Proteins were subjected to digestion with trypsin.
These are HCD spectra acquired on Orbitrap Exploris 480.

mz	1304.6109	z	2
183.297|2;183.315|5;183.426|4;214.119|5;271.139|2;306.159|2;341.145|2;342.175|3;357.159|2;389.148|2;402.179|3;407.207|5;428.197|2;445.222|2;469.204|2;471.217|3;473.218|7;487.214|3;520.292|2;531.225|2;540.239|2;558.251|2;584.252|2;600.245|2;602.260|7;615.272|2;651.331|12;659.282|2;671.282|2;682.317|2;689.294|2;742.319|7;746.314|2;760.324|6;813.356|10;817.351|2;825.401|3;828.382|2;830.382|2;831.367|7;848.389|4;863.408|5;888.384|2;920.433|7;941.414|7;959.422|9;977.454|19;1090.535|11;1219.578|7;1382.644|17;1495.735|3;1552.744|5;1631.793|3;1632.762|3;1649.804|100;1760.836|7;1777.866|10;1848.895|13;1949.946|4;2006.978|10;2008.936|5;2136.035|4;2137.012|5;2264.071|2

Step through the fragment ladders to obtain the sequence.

Precursor: m/z 1304.6109; charge: 2+; neutral mass: 2607.207 Da.

Reading the y ions from the C-terminus, with water plus a proton (19.018) as the start:
y2 306.159: +287.141 = a gap that fits M + R, or T + W (order open)
y3 407.207: +101.048 = T
y4 520.292: +113.085 = L/I
y5 651.331: +131.039 = M
y7 863.408: +212.077 = a gap that fits D + P (order open)
y8 920.433: +57.025 = G
y9 977.454: +57.021 = G
y10 1090.535: +113.081 = L/I
y11 1219.578: +129.043 = E
y12 1382.644: +163.066 = Y
y13 1495.735: +113.091 = L/I
y14 1552.744: +57.009 = G
y15 1649.804: +97.060 = P
y16 1777.866: +128.062 = Q
y17 1848.895: +71.029 = A
y18 1949.946: +101.051 = T
y19 2006.978: +57.032 = G
y(n) 2264.071: +257.093 = a gap that fits E + Q (order open)
MH+ minus the last y ion: 344.14 = unidentified residues

From the N-terminus, the b series, with one proton (1.007) as its origin:
b(n) 214.119: +213.112 = a gap that fits G + R, or N + V (order open)
b(n) 402.179: +188.060 = a gap that fits G + M, or S + T (order open)
b(n) 473.218: +71.039 = A
b(n) 602.260: +129.042 = E
b(n) 659.282: +57.022 = G
b(n) 760.324: +101.042 = T
b(n) 831.367: +71.043 = A
b(n) 959.422: +128.055 = Q

Joining the ladders at b 214.119 and y 2264.071: 131.03 = M
Joining the ladders at b 402.179 and y 2264.071: 57.03 = G

So far the sequence reads {213.112}MGAEGTAQPGLYELGG{212.077}MLT{287.141}, with masses in place of the unread parts. L is written for L/I.

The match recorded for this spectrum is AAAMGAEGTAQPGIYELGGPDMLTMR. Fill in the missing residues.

AAA weighs 213.111, for the gap of 213.112.
PD weighs 212.080, for the gap of 212.077.
MR weighs 287.142, for the gap of 287.141.
Total: 2607.213 Da calculated, 2607.207 Da from the precursor.

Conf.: 99%
Explained peaks:
m/z 306.159: y2 +MR
m/z 407.207: y3 +T
m/z 520.292: y4 +L
m/z 651.331: y5 +M
m/z 863.408: y7 +PD
m/z 920.433: y8 +G
m/z 977.454: y9 +G
m/z 1090.535: y10 +L
m/z 1219.578: y11 +E
m/z 1382.644: y12 +Y
m/z 1495.735: y13 +I
m/z 1552.744: y14 +G
m/z 1649.804: y15 +P
m/z 825.401: y15(2+)
m/z 1777.866: y16 +Q
m/z 1848.895: y17 +A
m/z 1949.946: y18 +T
m/z 2006.978: y19 +G
m/z 2264.071: y22 +GAE
m/z 214.119: b3 +AAA
m/z 402.179: b5 +MG
m/z 473.218: b6 +A
m/z 602.260: b7 +E
m/z 659.282: b8 +G
m/z 760.324: b9 +T
m/z 831.367: b10 +A
m/z 959.422: b11 +Q
m/z 1632.762: y15-NH3
m/z 1760.836: y16-NH3
m/z 584.252: b7-H2O
m/z 742.319: b9-H2O
m/z 813.356: b10-H2O
m/z 941.414: b11-H2O
m/z 445.222: a6
m/z 389.148: MGAE internal